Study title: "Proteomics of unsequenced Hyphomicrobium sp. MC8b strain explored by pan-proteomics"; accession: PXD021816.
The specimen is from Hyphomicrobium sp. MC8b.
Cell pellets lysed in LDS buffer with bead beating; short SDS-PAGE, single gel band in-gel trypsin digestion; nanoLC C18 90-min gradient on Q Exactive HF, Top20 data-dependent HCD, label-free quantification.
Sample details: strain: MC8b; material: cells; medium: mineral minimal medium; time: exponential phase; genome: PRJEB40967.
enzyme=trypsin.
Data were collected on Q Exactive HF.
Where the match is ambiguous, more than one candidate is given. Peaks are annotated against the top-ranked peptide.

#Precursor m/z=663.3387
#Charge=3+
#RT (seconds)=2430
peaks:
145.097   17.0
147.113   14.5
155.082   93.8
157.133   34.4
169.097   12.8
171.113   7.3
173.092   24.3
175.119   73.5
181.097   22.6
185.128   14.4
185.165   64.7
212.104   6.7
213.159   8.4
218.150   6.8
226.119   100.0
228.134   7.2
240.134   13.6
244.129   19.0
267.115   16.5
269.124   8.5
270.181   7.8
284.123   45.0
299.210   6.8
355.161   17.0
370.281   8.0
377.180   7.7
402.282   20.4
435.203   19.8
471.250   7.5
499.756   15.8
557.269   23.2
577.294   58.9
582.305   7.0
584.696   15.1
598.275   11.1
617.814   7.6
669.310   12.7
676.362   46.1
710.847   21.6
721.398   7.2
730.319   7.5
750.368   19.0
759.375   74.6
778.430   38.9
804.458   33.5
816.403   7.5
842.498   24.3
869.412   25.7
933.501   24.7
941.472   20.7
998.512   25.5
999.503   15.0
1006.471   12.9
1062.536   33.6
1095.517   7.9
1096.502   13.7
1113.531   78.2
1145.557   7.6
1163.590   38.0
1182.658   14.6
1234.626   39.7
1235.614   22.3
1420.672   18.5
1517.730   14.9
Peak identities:
175.119,y1 +R
377.180,y3 +SD
577.294,y5 +SL
676.362,y6 +V
804.458,y7 +K
933.501,y8 +E
1062.536,y9 +E
1163.590,y10 +T
582.305,y10++
1234.626,y11 +A
617.814,y11++
1420.672,y13 +GE
710.847,y13++
1517.730,y14 +P
759.375,y14++
816.403,y15++ +N
173.092,b2 +AT
244.129,b3 +A
471.250,b5 +IN
750.368,y14-H2O++
155.082,b2-H2O
226.119,b3-H2O
145.097,a2
157.133,int. AI-CO
185.128,int. AI
212.104,int. NP
228.134,int. IN
269.124,int. NPG
284.123,int. PGE
355.161,int. PGEA
Peptide: ATAINPGEATEEKVSLSDR, very high, 99%
Mods: none
Elemental formula: C82H138N24O33
Precursor mass error: +4.3 ppm
Matched intensity: 59%
Bonds covered: 14 of 18
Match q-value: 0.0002
Precursor neutral mass: 1986.994 Da
Order not fixed by the main ion series: A1-T2, G7-E8, S15-L16, S17-D18